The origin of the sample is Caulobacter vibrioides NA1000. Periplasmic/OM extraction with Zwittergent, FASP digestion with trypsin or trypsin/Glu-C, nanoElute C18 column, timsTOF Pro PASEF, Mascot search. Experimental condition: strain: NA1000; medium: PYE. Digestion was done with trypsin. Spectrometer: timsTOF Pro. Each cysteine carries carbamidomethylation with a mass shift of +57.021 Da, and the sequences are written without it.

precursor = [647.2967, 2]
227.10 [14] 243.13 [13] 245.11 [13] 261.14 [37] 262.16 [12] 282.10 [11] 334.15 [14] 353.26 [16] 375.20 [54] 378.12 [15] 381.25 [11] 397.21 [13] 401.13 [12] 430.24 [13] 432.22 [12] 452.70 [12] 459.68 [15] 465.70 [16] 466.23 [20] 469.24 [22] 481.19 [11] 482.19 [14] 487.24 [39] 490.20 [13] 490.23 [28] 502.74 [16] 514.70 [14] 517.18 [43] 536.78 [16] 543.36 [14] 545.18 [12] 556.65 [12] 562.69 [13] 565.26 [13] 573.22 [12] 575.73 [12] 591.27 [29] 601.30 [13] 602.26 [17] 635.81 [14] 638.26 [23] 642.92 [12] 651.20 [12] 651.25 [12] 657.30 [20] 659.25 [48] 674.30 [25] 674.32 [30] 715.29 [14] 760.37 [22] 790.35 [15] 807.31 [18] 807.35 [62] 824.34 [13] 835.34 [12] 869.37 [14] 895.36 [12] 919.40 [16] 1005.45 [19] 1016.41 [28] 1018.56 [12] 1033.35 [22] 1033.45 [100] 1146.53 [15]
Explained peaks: 261.14 y2 +IE, 487.24 y4 +PE, 602.26 y5 +D, 375.20 b3 +NLF, 490.23 b4 +D, 591.27 b5 +T, 807.35 b7 +TD, 1033.45 b9 +PE, 1146.53 b10 +I, 243.13 y2-18, 674.32 b6-18, 1016.41 b9-17, 1005.45 a9
ID: NLFDTTDPEIE 0.99
Modifications: none; Molecular formula: C56H84N12O23; Monoisotopic mass: 1292.5772 Da; Mass error: +1.3 ppm; Matched intensity: 37%; Bond coverage: 7 of 10; Protein match: Metal-dependent hydrolase (CCNA_01406, A0A0H3C6G1); Residues whose order the peaks leave open: N1-F3, P8-E9